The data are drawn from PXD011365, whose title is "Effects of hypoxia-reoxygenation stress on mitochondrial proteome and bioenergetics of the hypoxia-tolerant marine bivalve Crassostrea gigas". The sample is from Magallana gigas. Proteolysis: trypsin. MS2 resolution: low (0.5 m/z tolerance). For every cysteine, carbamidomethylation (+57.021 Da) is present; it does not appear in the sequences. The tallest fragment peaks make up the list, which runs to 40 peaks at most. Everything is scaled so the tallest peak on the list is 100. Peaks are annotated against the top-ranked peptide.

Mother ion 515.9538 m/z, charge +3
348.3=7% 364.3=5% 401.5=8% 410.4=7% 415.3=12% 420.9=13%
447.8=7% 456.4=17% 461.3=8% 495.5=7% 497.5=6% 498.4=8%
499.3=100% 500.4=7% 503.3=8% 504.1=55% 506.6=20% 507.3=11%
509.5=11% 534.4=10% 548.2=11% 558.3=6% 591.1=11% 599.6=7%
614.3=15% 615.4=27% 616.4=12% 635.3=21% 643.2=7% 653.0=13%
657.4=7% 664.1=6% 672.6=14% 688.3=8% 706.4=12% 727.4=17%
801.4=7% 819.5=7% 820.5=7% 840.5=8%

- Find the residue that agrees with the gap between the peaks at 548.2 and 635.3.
  Taking the difference yields 87.1, in agreement with serine (S), residue mass 87.0.

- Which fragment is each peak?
  348.3 -> y3, 364.3 -> b6^2, 410.4 -> y8^2, 420.9 -> b7^2, 456.4 -> b8^2, 461.3 -> y4, 499.3 -> b9^2, 534.4 -> b10-18^2, 548.2 -> y5, 591.1 -> b11-18^2, 614.3 -> b5, 635.3 -> y6, 653.0 -> y12^2, 688.3 -> y7-18, 706.4 -> y7, 727.4 -> b6, 801.4 -> y8-18, 819.5 -> y8, 840.5 -> b7

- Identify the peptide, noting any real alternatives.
  KLENEILASSLSNK, probability 99%

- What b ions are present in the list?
  b5, b6, b7, b8 and b9.